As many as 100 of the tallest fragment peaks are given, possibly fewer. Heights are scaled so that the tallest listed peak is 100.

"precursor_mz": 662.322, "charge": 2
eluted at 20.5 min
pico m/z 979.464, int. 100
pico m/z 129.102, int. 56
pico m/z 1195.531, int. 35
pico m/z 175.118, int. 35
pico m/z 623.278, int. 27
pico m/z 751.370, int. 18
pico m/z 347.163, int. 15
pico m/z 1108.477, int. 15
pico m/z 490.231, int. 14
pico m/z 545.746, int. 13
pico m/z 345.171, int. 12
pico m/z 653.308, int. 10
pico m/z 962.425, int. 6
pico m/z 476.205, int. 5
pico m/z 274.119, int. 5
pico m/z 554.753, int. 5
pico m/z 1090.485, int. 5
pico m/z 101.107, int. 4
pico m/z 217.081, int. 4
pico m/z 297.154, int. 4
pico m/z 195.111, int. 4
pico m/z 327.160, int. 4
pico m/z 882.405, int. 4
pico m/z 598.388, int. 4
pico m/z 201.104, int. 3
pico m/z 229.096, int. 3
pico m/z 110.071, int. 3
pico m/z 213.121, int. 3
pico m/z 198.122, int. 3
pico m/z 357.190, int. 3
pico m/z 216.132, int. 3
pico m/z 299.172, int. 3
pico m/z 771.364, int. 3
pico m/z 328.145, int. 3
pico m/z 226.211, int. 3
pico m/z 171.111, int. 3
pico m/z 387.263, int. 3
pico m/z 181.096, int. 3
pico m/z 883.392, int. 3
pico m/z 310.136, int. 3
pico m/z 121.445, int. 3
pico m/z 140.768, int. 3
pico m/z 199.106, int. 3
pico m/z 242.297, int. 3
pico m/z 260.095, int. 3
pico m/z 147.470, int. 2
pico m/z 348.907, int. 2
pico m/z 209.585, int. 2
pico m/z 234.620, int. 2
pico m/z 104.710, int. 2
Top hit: KSEPMKFEGDR - almost certain, 99%
Modified residues: none
Elemental formula: C56H90N16O19S
Calculated monoisotopic mass: 1322.6289 Da
Share of listed intensity explained: 71%
Order taken from the database: G9-D10
Peak assignments:
  101.107 a1
  175.118 y1
  198.122 b2-H2O
  199.106 b2-NH3
  201.104 int. PM-CO
  216.132 b2
  217.081 int. SE
  229.096 int. PM
  327.160 b3-H2O
  328.145 b3-NH3
  345.171 b3
  347.163 y3
  357.190 int. PMK
  476.205 y4
  490.231 y8^2+
  545.746 y9-H2O^2+
  554.753 y9^2+
  623.278 y5
  653.308 precursor-H2O^2+
  751.370 y6
  882.405 y7
  962.425 y8-NH3
  979.464 y8
  1090.485 y9-H2O
  1195.531 y10

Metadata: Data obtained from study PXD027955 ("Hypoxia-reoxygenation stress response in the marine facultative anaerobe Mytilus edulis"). The biological source of the sample is Mytilus edulis. The protein sample was treated with trypsin for digestion. Note that the instrument was Q Exactive.